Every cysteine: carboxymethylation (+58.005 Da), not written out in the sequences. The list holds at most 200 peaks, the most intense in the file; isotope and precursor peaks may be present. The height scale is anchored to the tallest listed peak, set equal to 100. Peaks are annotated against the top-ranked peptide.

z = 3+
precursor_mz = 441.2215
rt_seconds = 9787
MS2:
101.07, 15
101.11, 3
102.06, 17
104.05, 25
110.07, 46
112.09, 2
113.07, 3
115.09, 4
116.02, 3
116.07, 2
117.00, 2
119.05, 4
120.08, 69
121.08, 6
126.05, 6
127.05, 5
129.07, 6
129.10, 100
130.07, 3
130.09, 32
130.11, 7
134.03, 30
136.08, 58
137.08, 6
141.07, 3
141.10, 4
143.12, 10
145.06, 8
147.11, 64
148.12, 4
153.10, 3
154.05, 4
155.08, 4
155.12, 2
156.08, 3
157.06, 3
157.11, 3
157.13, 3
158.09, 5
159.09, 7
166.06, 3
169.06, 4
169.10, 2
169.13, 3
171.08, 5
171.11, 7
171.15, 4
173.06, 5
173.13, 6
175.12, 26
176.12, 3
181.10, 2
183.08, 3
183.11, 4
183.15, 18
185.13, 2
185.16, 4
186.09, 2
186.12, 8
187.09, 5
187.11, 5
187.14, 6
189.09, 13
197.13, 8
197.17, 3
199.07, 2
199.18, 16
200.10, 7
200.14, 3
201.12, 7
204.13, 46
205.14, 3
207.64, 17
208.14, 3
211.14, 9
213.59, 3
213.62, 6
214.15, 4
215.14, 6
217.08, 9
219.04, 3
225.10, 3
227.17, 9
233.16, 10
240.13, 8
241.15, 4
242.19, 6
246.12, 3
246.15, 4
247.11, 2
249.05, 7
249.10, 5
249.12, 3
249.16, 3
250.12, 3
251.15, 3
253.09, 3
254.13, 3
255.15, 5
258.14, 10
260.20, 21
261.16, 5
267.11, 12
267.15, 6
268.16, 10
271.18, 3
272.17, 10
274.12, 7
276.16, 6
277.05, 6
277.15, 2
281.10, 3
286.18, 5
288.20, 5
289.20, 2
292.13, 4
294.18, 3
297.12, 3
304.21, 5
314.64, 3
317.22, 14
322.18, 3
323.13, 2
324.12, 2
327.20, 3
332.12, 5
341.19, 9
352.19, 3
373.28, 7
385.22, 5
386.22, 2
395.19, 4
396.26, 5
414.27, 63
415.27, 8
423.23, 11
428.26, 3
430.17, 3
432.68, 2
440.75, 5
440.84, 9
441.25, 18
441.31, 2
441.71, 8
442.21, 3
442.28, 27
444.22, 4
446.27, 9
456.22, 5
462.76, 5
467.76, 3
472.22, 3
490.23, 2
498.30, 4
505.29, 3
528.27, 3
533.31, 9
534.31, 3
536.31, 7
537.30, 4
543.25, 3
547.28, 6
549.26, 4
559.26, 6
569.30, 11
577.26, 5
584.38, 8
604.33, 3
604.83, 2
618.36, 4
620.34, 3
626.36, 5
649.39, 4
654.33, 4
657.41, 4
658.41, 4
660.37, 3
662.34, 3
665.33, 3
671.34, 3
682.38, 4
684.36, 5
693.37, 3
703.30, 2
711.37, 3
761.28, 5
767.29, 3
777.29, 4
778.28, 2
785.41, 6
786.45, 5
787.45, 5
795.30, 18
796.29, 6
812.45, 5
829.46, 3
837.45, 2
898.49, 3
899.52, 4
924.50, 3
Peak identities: 101.11 a1+, 129.10 y1-H2O+, 130.09 y1-NH3+, 130.11 y1-H2O+ M+1, 147.11 y1+, 148.12 y1+ M+1, 186.12 y2-H2O+, 187.11 y2-NH3+, 204.13 y2+, 205.14 y2+ M+1, 207.64 y4++, 208.14 y4++ M+1, 242.19 b2+, 268.16 internal-GLP, 317.22 y3+, 396.26 y4-H2O+, 414.27 y4+, 415.27 y4+ M+1, 472.22 b4-H2O+, 490.23 b4+, 559.26 b5-H2O+, 577.26 b5+, 584.38 y6+, 777.29 b7-H2O+, 795.30 b7+, 796.29 b7+ M+1
Peptide: KLCSSCGLPLGK (very strong, 99%)
PTMs: only the fixed ones; Elemental formula: C55H96N14O19S2; Calculated mass: 1320.6418 Da; Mass error: +0.7 ppm; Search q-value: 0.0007; Protein match: LIM and calponin homology domains 1 (LIMCH1, F7HP10); Precursor neutral mass: 1320.643 Da; Residues whose order the peaks leave open: K1-L2, C3-S4

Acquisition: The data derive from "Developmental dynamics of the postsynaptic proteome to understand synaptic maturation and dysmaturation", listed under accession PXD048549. Species listed for the study: Callithrix jacchus and Mus musculus. Sample conditions: health: normal; time: adult; extract: postsynaptic density fraction. Protease for the digest: trypsin. Acquisition details: instrument Q Exactive HF-X, fragmentation HCD.